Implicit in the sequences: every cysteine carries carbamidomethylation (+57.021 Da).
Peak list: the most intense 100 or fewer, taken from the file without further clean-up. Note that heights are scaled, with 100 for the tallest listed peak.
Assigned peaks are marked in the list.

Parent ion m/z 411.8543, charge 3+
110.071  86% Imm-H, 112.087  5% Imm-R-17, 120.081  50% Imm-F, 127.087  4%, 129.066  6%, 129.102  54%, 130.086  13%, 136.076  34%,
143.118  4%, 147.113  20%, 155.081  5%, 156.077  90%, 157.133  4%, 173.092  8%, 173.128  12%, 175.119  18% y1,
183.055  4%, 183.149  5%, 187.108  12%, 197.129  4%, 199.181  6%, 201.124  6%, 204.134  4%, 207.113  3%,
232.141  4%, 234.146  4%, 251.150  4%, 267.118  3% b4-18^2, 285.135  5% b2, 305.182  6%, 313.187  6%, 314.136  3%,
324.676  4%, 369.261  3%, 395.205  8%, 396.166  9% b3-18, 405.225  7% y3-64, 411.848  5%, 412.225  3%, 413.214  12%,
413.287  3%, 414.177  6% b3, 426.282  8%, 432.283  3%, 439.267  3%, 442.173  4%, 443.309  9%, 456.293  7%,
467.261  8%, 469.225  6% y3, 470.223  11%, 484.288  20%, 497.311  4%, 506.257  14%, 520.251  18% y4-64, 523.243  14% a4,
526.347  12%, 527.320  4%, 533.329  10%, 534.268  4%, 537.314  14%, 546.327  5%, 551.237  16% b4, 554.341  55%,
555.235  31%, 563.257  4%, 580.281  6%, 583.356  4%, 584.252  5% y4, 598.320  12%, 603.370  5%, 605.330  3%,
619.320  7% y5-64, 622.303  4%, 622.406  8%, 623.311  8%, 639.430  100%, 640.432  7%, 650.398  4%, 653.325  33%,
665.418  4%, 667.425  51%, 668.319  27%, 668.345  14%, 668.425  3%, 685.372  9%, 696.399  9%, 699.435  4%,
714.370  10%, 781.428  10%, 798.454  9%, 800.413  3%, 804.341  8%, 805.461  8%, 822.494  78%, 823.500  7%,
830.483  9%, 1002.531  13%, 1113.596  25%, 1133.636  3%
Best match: HFEHVDM[Oxidation]FR, low
Observed mass: 1232.541 Da

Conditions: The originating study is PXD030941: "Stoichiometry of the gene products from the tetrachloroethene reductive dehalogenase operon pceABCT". The proteins had been digested by trypsin. Mass spectrometer: Orbitrap Exploris 480.